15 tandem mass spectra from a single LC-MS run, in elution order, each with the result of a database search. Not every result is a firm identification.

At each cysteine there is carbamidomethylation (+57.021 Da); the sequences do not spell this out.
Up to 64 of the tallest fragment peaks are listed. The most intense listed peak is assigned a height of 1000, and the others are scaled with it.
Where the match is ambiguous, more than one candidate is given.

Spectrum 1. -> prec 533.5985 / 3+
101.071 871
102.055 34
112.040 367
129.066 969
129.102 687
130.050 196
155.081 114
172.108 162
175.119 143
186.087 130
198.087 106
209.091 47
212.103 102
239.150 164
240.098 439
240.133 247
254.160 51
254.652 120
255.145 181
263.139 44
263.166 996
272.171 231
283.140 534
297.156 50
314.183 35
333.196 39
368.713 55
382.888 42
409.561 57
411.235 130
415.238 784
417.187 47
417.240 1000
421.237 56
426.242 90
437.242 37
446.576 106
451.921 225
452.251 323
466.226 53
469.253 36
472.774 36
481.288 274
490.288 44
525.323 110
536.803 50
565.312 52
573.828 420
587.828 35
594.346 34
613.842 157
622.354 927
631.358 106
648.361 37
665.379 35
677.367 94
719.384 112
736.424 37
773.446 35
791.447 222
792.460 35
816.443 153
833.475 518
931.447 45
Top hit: (+42.01)-SQPGQKPAAS(+79.97)PRPR
Match confidence: 0.99
Molecular formula: C64H108N23O23P; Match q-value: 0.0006; Precursor neutral mass: 1597.774 Da
Peak annotations: y1 = 175.119, y2 = 272.171, y4 = 525.323, y4^2 = 263.166, y8 = 931.447, y8^2 = 466.226, b1 = 130.050, y2-H2O = 254.160, y2-NH3 = 255.145, y4-NH3^2 = 254.652, y5-H3PO4 = 594.346, y6-H3PO4 = 665.379, y6-H3PO4^2 = 333.196, y7-H3PO4 = 736.424, y7-H3PO4^2 = 368.713, y8-H3PO4 = 833.475, y8-H3PO4^2 = 417.240, y9-H3PO4^2 = 481.288, y11-H3PO4^2 = 573.828, y12-H3PO4^2 = 622.354, b2-H2O = 240.098, a1 = 102.055, internal PG = 155.081, internal GQ = 186.087, internal PAA = 240.133, internal QPG = 283.140, internal GQK = 314.183, internal PGQK = 411.235, Imm-Q = 101.071

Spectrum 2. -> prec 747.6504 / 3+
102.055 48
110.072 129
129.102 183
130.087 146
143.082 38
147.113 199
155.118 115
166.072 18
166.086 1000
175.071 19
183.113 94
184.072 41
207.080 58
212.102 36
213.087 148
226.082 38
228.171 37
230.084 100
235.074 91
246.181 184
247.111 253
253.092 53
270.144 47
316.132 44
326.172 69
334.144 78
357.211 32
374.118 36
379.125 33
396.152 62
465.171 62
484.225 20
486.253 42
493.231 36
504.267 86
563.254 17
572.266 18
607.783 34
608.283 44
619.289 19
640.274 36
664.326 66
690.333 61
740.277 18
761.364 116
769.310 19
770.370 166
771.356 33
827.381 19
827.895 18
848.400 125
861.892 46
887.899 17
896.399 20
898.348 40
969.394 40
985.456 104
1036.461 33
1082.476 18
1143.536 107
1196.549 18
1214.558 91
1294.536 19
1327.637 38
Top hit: VM(+15.99)SSS(+79.97)NPDLAGTHSAADEEVK
Match confidence: 0.75
Close rivals: VM(+15.99)SS(+79.97)SNPDLAGTHSAADEEVK [0.15]; VM(+15.99)S(+79.97)SSNPDLAGTHSAADEEVK [0.10]
Precursor neutral mass: 2239.929 Da
Peak annotations for the leading candidate: y1 = 147.113, y2 = 246.181, y4 = 504.267, y5 = 619.289, y6 = 690.333, y7 = 761.364, y8 = 848.400, y9 = 985.456, y9^2 = 493.231, y11 = 1143.536, y11^2 = 572.266, y12 = 1214.558, y12^2 = 607.783, y13 = 1327.637, y13^2 = 664.326, y15^2 = 770.370, y16^2 = 827.381, b2 = 247.111, b3 = 334.144, y1-H2O = 129.102, y1-NH3 = 130.087, y2-H2O = 228.171, y3-H2O = 357.211, y4-H2O = 486.253, y9-H2O^2 = 484.225, y11-H2O^2 = 563.254, y12-H2O = 1196.549, y17-H3PO4^2 = 861.892, b2-CH4SO = 183.113, b3-CH4SO = 270.144, b3-H2O = 316.132, internal AA = 143.082, internal SS = 175.071, internal M(+15.99)S-CO = 207.080, internal NP = 212.102, internal PD = 213.087, internal M(+15.99)S = 235.074, internal PDL = 326.172, internal DEE = 374.118, Imm-E = 102.055, Imm-H = 110.072, y12^2 13C = 608.283

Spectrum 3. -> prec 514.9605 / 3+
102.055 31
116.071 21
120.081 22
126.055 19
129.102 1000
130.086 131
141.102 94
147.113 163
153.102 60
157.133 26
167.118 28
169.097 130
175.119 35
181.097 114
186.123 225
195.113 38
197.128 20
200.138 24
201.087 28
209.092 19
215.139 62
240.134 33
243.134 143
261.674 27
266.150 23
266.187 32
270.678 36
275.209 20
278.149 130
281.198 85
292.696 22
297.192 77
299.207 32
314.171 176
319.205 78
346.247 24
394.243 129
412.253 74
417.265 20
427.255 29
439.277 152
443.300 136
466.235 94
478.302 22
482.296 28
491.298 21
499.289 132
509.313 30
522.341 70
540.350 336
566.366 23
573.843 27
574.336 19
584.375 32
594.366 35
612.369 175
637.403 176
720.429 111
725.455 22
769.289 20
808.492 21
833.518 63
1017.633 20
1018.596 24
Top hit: GKLEAIIT(+79.97)PPPAKK
Match confidence: 0.99
Molecular formula: C68H120N17O21P; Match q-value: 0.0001; Precursor neutral mass: 1541.860 Da
Peak annotations: y1 = 147.113, y2 = 275.209, y3 = 346.247, y4 = 443.300, y5 = 540.350, y5^2 = 270.678, y6 = 637.403, y6^2 = 319.205, b2 = 186.123, b3 = 299.207, b5 = 499.289, b6 = 612.369, b7 = 725.455, y1-H2O = 129.102, y1-NH3 = 130.086, y8-H3PO4 = 833.518, y8-H3PO4^2 = 417.265, y11-H3PO4^2 = 573.843, b2-NH3 = 169.097, b3-H2O = 281.198, b3-H2O^2 = 141.102, b6-H2O = 594.366, b8-H3PO4 = 808.492, a6 = 584.375, parent-H3PO4^3 = 482.296, internal PP-CO = 167.118, internal PP = 195.113, internal AK = 200.138, internal EA = 201.087, internal LE-CO = 215.139, internal LE = 243.134, internal PPA = 266.150, internal PAK = 297.192, internal LEA = 314.171, internal PPAK = 394.243, internal LEAI = 427.255, internal PPPAK = 491.298, Imm-E = 102.055

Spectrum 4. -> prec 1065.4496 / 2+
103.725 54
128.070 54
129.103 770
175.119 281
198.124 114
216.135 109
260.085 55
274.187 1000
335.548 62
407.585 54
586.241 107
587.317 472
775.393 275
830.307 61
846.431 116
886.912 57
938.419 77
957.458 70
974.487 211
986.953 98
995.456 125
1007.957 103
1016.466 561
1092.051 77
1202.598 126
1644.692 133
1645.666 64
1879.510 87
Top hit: DGSKS(+79.97)EDELDQASTPTDVR
Match confidence: 0.90
Close rivals: DGS(+79.97)KSEDELDQASTPTDVR [0.10]
Molecular formula: C81H133N24O41P; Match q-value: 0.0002; Precursor neutral mass: 2128.885 Da
Peak annotations for the leading candidate: y1 = 175.119, y2 = 274.187, y5 = 587.317, y7 = 775.393, y8 = 846.431, y9 = 974.487, y11 = 1202.598, b3 = 260.085, y9-NH3 = 957.458, y16-H3PO4^2 = 886.912, b6-H3PO4 = 586.241, parent-H3PO4^2 = 1016.466, internal SK-H2O = 198.124, internal SK = 216.135

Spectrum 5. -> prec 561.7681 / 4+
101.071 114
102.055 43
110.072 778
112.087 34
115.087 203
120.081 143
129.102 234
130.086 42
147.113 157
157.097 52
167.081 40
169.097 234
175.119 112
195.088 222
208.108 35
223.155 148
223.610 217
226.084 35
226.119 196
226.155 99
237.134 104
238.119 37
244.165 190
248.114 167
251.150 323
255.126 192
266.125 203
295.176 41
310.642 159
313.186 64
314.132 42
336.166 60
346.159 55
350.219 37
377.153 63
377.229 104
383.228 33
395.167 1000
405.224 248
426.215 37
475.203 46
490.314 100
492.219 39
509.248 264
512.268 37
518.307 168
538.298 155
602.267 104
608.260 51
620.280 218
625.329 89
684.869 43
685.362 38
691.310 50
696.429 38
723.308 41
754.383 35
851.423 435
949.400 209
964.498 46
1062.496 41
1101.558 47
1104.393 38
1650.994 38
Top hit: HGAEPQASPAVHLPESPQS(+79.97)PK
Match confidence: 0.98
Molecular formula: C94H147N28O34P; Precursor neutral mass: 2243.043 Da
Peak annotations: y1 = 147.113, y2 = 244.165, y6 = 723.308, y8 = 949.400, y8^2 = 475.203, y9 = 1062.496, b2 = 195.088, b3 = 266.125, b4 = 395.167, b5 = 492.219, b6 = 620.280, b6^2 = 310.642, b7 = 691.310, b7^2 = 346.159, y1-H2O = 129.102, y1-NH3 = 130.086, y2-H2O = 226.155, y3-H3PO4 = 313.186, y3-H3PO4^2 = 157.097, y5-H3PO4 = 538.298, y6-H3PO4 = 625.329, y8-H3PO4 = 851.423, y8-H3PO4^2 = 426.215, y10-H3PO4 = 1101.558, y13-H3PO4^2 = 684.869, b3-H2O = 248.114, b4-H2O = 377.153, b6-H2O = 602.267, internal PA = 169.097, internal HL-CO = 223.155, internal PQ = 226.119, internal VH = 237.134, internal HL = 251.150, internal PES = 314.132, internal VHL = 350.219, internal PAVH = 405.224, internal PAVHL = 518.307, Imm-Q = 101.071, Imm-E = 102.055, Imm-H = 110.072

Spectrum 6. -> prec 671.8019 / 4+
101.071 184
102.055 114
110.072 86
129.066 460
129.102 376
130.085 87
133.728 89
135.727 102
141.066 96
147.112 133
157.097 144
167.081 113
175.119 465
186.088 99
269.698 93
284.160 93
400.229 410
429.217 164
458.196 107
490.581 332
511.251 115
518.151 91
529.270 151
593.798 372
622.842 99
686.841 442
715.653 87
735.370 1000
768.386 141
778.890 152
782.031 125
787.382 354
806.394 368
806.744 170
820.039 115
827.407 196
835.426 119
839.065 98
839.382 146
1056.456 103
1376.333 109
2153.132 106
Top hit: AGGGGAARS(+79.97)VS(+79.97)PSPSVLSEGRDEPQR
Match confidence: 0.90
Molecular formula: C102H172N36O45P2; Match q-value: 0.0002; Precursor neutral mass: 2683.178 Da
Peak annotations: y1 = 175.119, y3 = 400.229, y4 = 529.270, y7^2 = 429.217, y10^2 = 593.798, y12^2 = 686.841, y13^2 = 735.370, y13^3 = 490.581, y14^2 = 778.890, y15^2 = 827.407, b2 = 129.066, b3 = 186.088, y9-NH3 = 1056.456, a2 = 101.071, internal PSV = 284.160, internal EGRD = 458.196, Imm-E = 102.055

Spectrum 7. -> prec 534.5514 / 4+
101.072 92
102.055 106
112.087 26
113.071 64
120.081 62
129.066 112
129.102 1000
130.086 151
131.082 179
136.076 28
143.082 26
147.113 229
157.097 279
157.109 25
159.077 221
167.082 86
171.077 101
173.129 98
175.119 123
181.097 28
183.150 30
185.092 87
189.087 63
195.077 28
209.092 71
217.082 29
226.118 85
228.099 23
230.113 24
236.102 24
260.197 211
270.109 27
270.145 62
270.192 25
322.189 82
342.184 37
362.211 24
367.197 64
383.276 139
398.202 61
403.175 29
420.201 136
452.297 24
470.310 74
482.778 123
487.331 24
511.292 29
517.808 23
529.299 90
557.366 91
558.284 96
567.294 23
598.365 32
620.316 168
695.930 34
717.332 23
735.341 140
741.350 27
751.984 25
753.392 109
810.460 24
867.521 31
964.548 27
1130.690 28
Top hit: TGASSLLNKSS(+79.97)PVKKPSLLK
Match confidence: 0.55
Close rivals: TGASSLLNKS(+79.97)SPVKKPSLLK [0.15]; TGASS(+79.97)LLNKSSPVKKPSLLK [0.10]; TGAS(+79.97)SLLNKSSPVKKPSLLK [0.05]
Precursor neutral mass: 2134.176 Da
Peak annotations for the leading candidate: y1 = 147.113, y2 = 260.197, y5 = 557.366, b2 = 159.077, b3 = 230.113, y1-H2O = 129.102, y1-NH3 = 130.086, a2 = 131.082

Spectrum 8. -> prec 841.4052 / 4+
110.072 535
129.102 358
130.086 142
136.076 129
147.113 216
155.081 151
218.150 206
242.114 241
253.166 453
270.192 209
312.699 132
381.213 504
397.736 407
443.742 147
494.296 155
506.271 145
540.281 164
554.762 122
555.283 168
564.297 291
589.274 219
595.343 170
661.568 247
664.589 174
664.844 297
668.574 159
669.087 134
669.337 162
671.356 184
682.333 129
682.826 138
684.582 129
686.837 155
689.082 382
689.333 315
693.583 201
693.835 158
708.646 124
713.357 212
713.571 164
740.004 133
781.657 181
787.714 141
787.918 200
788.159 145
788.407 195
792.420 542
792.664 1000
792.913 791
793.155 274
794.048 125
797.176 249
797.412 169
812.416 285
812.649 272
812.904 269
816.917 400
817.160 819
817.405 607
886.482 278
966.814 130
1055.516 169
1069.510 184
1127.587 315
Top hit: LRPTRTS(+79.97)SES(+79.97)IYSRPGSSIPGSPGHTIYAK
Match confidence: 0.25
Close rivals: LRPTRT(+79.97)SSES(+79.97)IYSRPGSSIPGSPGHTIYAK [0.10]; LRPTRTS(+79.97)SESIYS(+79.97)RPGSSIPGSPGHTIYAK [0.05]; LRPTRTS(+79.97)SESIYSRPGS(+79.97)SIPGSPGHTIYAK [0.05]
Precursor neutral mass: 3361.592 Da
Peak annotations for the leading candidate: y1 = 147.113, y2 = 218.150, y3 = 381.213, y4 = 494.296, y5 = 595.343, y8 = 886.482, y8^2 = 443.742, y11 = 1127.587, y11^2 = 564.297, b2 = 270.192, b5^2 = 312.699, b9^2 = 554.762, y1-H2O = 129.102, y1-NH3 = 130.086, b2-NH3 = 253.166, b7-H3PO4^2 = 397.736, b10-H3PO4^2 = 589.274, parent-H3PO4^4 = 816.917, internal PGS = 242.114, internal PGHTI = 506.271, internal PGHTIY = 669.337, Imm-H = 110.072, Imm-Y = 136.076, parent-H3PO4^4 13C = 817.160, parent-H3PO4^4 13C2 = 817.405

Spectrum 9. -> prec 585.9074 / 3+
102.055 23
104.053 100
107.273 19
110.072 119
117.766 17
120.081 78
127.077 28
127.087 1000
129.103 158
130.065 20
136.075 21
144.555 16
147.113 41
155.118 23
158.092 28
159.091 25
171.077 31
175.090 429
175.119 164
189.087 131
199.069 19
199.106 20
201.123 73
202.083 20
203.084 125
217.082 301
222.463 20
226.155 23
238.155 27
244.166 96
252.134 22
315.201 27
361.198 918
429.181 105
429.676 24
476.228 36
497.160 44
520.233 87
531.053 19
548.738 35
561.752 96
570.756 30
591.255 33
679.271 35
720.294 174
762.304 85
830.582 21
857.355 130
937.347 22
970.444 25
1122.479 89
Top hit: AMSEVTS(+79.97)LHEDDWR
Match confidence: 0.95
Close rivals: AMSEVT(+79.97)SLHEDDWR [0.05]
Molecular formula: C70H107N20O29PS; Precursor neutral mass: 1754.700 Da
Peak annotations for the leading candidate: y1 = 175.119, y2 = 361.198, y3 = 476.228, y4 = 591.255, y5 = 720.294, y6 = 857.355, y6^2 = 429.181, y7 = 970.444, b2 = 203.084, y1-NH3 = 158.092, y8-H3PO4^2 = 520.233, y9-H3PO4^2 = 570.756, a2 = 175.090, internal SE-CO = 189.087, internal SE-H2O = 199.069, internal VT = 201.123, internal SE = 217.082, internal HEDD = 497.160, Imm-E = 102.055, Imm-M = 104.053, Imm-H = 110.072, Imm-W = 159.091

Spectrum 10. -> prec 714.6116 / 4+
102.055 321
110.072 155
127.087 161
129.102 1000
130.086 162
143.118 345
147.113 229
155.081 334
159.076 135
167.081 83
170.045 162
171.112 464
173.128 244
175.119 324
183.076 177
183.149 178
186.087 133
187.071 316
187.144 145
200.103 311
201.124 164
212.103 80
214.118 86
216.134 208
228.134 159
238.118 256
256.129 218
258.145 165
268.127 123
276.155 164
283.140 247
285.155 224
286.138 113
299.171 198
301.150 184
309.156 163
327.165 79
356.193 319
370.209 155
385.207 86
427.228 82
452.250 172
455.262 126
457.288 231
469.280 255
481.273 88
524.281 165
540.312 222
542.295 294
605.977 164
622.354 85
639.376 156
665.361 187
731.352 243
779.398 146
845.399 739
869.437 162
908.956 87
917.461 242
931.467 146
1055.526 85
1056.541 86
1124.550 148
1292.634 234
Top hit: VAVNALAVGEPGTASKPAS(+79.97)PIGGPTQEEK
Match confidence: 0.85
Molecular formula: C120H200N33O45P; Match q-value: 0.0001; Precursor neutral mass: 2854.417 Da
Peak annotations: y1 = 147.113, y2 = 276.155, y6 = 731.352, y8 = 845.399, y10 = 1055.526, b2 = 171.112, b5 = 455.262, b7 = 639.376, y1-H2O = 129.102, y1-NH3 = 130.086, y2-H2O = 258.145, y11-H3PO4 = 1124.550, y13-H3PO4 = 1292.634, y19-H3PO4^2 = 917.461, b7-NH3 = 622.354, a2 = 143.118, internal GGP = 212.103, internal AVG = 228.134, internal PGT-H2O = 238.118, internal PGT = 256.129, internal VGE-H2O = 268.127, internal AVN = 285.155, internal VGE = 286.138, internal NAL = 299.171, internal PTQ-H2O = 309.156, internal PTQ = 327.165, internal AVNA = 356.193, internal NALA = 370.209, internal PGTASK = 542.295, Imm-E = 102.055

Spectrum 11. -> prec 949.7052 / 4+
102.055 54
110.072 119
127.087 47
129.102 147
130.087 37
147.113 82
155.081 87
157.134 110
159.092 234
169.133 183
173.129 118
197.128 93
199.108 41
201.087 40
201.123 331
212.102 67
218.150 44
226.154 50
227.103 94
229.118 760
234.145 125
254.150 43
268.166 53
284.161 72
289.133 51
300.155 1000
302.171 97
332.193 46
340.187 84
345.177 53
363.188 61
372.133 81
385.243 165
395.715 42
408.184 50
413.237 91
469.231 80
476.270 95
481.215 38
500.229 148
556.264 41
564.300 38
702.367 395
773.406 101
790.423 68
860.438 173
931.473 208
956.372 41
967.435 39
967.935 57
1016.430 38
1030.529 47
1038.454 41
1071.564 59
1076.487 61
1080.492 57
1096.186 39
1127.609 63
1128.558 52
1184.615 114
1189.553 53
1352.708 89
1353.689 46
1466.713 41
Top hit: VEAIPNCKSEEETS(+79.97)PLVTHQNPAGPVASAPELESK
Match confidence: 0.75
Close rivals: VEAIPNCKS(+79.97)EEETSPLVTHQNPAGPVASAPELESK [0.15]; VEAIPNCKSEEET(+79.97)SPLVTHQNPAGPVASAPELESK [0.10]
Precursor neutral mass: 3794.792 Da
Peak annotations for the leading candidate: y1 = 147.113, y2 = 234.145, y3 = 363.188, y4 = 476.270, y6 = 702.367, y7 = 773.406, y8 = 860.438, y9 = 931.473, y11^2 = 564.300, y12 = 1184.615, y14 = 1352.708, y21^2 = 1071.564, b2 = 229.118, b3 = 300.155, b4 = 413.237, y1-H2O = 129.102, y1-NH3 = 130.087, y3-H2O = 345.177, a2 = 201.123, a4 = 385.243, internal GP-CO = 127.087, internal GP = 155.081, internal PV-CO = 169.133, internal PV = 197.128, internal PE-CO = 199.108, internal EA = 201.087, internal PN = 212.102, internal PE = 227.103, internal GPV = 254.150, internal PVA = 268.166, internal CK = 289.133, internal PEL = 340.187, internal PNC = 372.133, internal PELE = 469.231, internal THQN = 481.215, internal PNCK = 500.229, internal PELES = 556.264, Imm-E = 102.055, Imm-H = 110.072

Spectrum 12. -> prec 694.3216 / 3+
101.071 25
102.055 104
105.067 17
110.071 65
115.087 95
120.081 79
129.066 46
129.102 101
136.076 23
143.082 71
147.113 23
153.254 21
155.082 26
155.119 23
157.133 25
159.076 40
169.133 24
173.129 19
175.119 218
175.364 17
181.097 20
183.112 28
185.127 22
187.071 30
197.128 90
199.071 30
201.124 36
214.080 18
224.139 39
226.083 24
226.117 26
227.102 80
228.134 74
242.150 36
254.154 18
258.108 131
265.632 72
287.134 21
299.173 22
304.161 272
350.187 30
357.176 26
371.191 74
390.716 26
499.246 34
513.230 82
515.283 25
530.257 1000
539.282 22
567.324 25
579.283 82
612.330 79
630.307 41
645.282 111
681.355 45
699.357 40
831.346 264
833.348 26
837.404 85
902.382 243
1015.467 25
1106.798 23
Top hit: AAVQELSSS(+79.97)ILAGEDPEER
Match confidence: 0.60
Close rivals: AAVQELSS(+79.97)SILAGEDPEER [0.25]; AAVQELS(+79.97)SSILAGEDPEER [0.10]
Precursor neutral mass: 2079.943 Da
Peak annotations for the leading candidate: y1 = 175.119, y2 = 304.161, y4 = 530.257, y4^2 = 265.632, y5 = 645.282, y7 = 831.346, y8 = 902.382, y9 = 1015.467, b2 = 143.082, b3 = 242.150, b5 = 499.246, b6 = 612.330, y2-NH3 = 287.134, y4-NH3 = 513.230, b3-H2O = 224.139, b7-H2O = 681.355, a2 = 115.087, internal AG = 129.066, internal LA-CO = 157.133, internal GE-CO = 159.076, internal LS-CO = 173.129, internal LS-H2O = 183.112, internal LA = 185.127, internal GE = 187.071, internal LS = 201.124, internal PE = 227.102, internal VQ = 228.134, internal QE = 258.108, internal AVQ = 299.173, internal VQE = 357.176, internal QEL = 371.191, Imm-Q = 101.071, Imm-E = 102.055

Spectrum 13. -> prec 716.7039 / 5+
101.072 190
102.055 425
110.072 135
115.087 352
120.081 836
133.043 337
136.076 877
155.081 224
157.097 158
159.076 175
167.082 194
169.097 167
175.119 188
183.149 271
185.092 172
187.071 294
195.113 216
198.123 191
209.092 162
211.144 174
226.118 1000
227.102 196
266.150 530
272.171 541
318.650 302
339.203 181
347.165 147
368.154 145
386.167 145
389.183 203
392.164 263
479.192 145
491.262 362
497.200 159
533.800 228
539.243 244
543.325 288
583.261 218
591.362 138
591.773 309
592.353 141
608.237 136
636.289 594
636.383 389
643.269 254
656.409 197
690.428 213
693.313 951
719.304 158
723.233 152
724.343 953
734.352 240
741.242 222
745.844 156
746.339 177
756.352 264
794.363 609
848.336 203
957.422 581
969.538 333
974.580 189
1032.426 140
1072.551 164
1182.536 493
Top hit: QAS(+79.97)TGSELCSPSPGSGSFGEEPPAPQYTGPFCGR
Match confidence: 0.40
Close rivals: QAST(+79.97)GSELCSPSPGSGSFGEEPPAPQYTGPFCGR [0.25]; QASTGS(+79.97)ELCSPSPGSGSFGEEPPAPQYTGPFCGR [0.10]; QASTGSELCSPS(+79.97)PGSGSFGEEPPAPQYTGPFCGR [0.05]
Precursor neutral mass: 3578.483 Da
Peak annotations for the leading candidate: y1 = 175.119, y3 = 392.164, y4 = 539.243, y5 = 636.289, y5^2 = 318.650, y6 = 693.313, y6^2 = 347.165, y7 = 794.363, y8 = 957.422, y10 = 1182.536, y10^2 = 591.773, y13^2 = 724.343, b7 = 741.242, y10-NH3^2 = 583.261, b7-H3PO4 = 643.269, b7-H2O = 723.233, b8-H3PO4 = 756.352, a1 = 101.072, internal PG = 155.081, internal SP-CO = 157.097, internal TG = 159.076, internal SP-H2O = 167.082, internal PA = 169.097, internal SP = 185.092, internal GE = 187.071, internal PP = 195.113, internal PQ-CO = 198.123, internal EP-H2O = 209.092, internal PQ = 226.118, internal EP = 227.102, internal PPA = 266.150, internal PGSGS = 386.167, internal PQY = 389.183, internal PPAPQ = 491.262, Imm-E = 102.055, Imm-F = 120.081, Imm-C(cam) = 133.043, Imm-Y = 136.076

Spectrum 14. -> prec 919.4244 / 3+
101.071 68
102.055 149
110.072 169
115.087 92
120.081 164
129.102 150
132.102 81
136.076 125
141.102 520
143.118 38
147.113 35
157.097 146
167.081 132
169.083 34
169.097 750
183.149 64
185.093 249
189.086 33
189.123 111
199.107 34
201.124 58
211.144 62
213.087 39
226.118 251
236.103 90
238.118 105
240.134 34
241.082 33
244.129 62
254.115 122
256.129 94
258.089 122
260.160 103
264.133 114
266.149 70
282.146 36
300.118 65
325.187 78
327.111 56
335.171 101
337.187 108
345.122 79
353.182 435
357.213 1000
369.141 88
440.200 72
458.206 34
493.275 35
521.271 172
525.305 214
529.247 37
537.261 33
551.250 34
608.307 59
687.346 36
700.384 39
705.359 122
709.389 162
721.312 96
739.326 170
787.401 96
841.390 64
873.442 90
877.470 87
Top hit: STSPSDSLPCSLAGSPAPS(+79.97)PAPSPAPAGL
Match confidence: 0.65
Close rivals: STSPSDSLPCSLAGS(+79.97)PAPSPAPSPAPAGL [0.20]
Precursor neutral mass: 2755.251 Da
Peak annotations for the leading candidate: y1 = 132.102, y2 = 189.123, y3 = 260.160, y4 = 357.213, y6 = 525.305, y8 = 709.389, y10 = 877.470, b2 = 189.086, internal PAG = 226.118, internal SPA-H2O = 238.118, internal APA = 240.134, internal SPA = 256.129, internal PSP-H2O = 264.133, internal PAP = 266.149, internal PSP = 282.146, internal PSD = 300.118, internal PCS-H2O = 327.111, internal PAPA = 337.187, internal PCS = 345.122, internal SPAP = 353.182, internal SLPC = 458.206, internal PAPSPA = 521.271, internal PCSLA = 529.247

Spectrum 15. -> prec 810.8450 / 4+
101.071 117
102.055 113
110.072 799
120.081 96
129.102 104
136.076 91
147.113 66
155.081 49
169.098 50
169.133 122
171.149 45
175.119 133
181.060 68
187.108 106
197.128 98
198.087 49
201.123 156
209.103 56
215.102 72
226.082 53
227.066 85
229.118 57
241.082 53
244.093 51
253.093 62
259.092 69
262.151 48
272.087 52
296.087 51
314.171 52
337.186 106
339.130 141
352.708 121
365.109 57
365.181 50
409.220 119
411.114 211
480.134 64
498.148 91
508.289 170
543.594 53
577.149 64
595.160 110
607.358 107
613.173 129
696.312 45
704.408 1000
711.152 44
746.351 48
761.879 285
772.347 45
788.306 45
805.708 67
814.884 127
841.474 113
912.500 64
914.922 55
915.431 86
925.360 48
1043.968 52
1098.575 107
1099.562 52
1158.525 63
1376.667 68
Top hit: QDSDS(+79.97)DVVDIEEAEHDFMGEAHPVVFSR
Match confidence: 0.55
Close rivals: QDS(+79.97)DSDVVDIEEAEHDFMGEAHPVVFSR [0.45]
Precursor neutral mass: 3239.351 Da
Peak annotations for the leading candidate: y1 = 175.119, y2 = 262.151, y3 = 409.220, y4 = 508.289, y5 = 607.358, y6 = 704.408, y6^2 = 352.708, y7 = 841.474, y8 = 912.500, y10 = 1098.575, y12 = 1376.667, y13^2 = 746.351, y14^2 = 814.884, y14^3 = 543.594, y16^2 = 914.922, y18^2 = 1043.968, y18^3 = 696.312, y20^3 = 772.347, b2 = 244.093, b2-H2O = 226.082, b2-NH3 = 227.066, b6-NH3 = 711.152, a1 = 101.071, internal PV-CO = 169.133, internal DV-CO = 187.108, internal PV = 197.128, internal DI-CO = 201.123, internal AH = 209.103, internal DV = 215.102, internal DI = 229.118, internal EE-H2O = 241.082, internal HD = 253.093, internal EE = 259.092, internal DVV = 314.171, Imm-E = 102.055, Imm-H = 110.072, Imm-F = 120.081, y16^2 13C = 915.431

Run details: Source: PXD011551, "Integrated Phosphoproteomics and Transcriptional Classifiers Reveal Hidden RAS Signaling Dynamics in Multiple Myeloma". Sample from Homo sapiens. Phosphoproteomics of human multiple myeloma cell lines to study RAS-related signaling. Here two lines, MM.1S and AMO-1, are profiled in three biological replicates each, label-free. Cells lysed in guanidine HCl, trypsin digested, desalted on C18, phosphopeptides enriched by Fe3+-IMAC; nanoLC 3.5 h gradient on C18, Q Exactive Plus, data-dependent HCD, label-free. Conditions of this sample: health: multiple myeloma; strain: MM.1S; extract: phosphopeptide enrichment (Fe3+-IMAC). Digestion was done with trypsin. Acquired on Q Exactive Plus with HCD.